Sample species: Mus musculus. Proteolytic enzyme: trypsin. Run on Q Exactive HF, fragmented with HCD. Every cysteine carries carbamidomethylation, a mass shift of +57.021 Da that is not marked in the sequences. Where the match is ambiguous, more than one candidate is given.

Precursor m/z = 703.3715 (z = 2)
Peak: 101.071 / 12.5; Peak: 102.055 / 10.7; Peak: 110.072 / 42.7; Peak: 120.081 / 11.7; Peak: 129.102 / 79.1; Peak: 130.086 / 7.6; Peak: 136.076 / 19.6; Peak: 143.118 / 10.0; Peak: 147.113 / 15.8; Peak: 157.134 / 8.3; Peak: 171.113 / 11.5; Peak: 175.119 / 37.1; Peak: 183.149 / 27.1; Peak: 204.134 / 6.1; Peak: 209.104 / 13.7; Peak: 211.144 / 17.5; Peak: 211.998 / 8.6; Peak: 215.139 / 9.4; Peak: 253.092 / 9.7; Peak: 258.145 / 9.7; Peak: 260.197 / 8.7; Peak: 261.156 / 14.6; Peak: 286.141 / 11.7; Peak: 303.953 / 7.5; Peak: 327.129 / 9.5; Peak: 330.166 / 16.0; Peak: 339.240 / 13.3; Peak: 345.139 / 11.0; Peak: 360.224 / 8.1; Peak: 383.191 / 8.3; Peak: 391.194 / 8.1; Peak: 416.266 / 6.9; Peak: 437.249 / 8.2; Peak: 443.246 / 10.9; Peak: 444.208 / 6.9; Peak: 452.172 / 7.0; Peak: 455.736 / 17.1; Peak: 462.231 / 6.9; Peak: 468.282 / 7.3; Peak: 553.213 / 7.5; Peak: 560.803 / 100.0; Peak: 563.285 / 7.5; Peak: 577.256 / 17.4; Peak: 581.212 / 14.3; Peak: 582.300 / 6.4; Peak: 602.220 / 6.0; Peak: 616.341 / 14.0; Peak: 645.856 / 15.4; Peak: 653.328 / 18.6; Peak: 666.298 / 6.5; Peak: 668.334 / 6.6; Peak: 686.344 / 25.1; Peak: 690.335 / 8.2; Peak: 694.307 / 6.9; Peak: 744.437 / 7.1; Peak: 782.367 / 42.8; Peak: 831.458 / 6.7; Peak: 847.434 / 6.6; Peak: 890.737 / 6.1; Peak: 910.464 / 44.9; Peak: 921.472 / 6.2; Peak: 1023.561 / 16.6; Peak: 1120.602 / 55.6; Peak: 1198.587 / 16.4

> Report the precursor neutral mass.
Evaluating 2 × (m/z − 1.00728) gives 1404.728 Da.

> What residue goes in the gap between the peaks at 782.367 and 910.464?
They sit 128.097 apart, and that matches lysine (K) (residue mass 128.095).

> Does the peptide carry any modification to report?
No, nothing to report.

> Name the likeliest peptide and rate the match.
DGLPLKESEYVR
Estimated confidence: 0.99
Alternative assignments: -

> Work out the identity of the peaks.
immonium E	102.055
immonium Y	136.076
y1	175.119
a3	258.145
b3	286.141
int. PLK	339.240
b4	383.191
y3	437.249
y7²⁺	455.736
int. PLKE	468.282
y9²⁺	560.803
y11²⁺	645.856
y5	653.328
y6	782.367
y7	910.464
y9	1120.602